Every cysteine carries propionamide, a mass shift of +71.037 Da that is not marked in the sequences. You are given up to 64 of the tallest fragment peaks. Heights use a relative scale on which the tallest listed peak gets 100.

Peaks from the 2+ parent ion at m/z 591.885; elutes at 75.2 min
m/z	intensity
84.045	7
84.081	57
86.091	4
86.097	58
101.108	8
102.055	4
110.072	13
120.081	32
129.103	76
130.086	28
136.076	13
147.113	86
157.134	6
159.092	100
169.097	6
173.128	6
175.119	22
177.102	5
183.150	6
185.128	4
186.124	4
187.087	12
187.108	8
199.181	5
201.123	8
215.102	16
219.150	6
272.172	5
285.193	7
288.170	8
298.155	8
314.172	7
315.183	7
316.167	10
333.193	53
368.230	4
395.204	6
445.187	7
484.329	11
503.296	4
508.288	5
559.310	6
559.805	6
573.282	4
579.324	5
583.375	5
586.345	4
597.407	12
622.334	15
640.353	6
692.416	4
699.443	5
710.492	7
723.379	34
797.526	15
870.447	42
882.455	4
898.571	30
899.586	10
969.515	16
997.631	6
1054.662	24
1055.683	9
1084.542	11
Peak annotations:
| m/z | ion |
|---|---|
| 84.081 | immonium K-NH3 |
| 86.097 | immonium L/I |
| 101.108 | a1 |
| 169.097 | b2-NH3 |
| 175.119 | y1 |
| 186.124 | b2 |
| 285.193 | b3 |
| 368.230 | b4-H2O |
| 484.329 | y4 |
| 583.375 | precursor-NH3++ |
| 597.407 | y5 |
| 699.443 | b7 |
| 710.492 | y6 |
| 797.526 | y7 |
| 898.571 | y8 |
| 997.631 | y9 |
| 1054.662 | y10 |
Proposed sequence: KGVTSILPVLR (near certain, 99%)
Elemental formula: C54H99N15O14
Calculated monoisotopic mass: 1181.7496 Da
Intensity explained: 28%
Species: Homo sapiens
Precursor neutral mass: 1181.755 Da
Stretches of unproven order: P8-L10

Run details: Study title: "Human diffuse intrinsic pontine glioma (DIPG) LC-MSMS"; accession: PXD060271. Taxon: Homo sapiens. The peptides come from proteins digested with trypsin. Tandem mass spectra were obtained on Q Exactive HF by means of HCD fragmentation.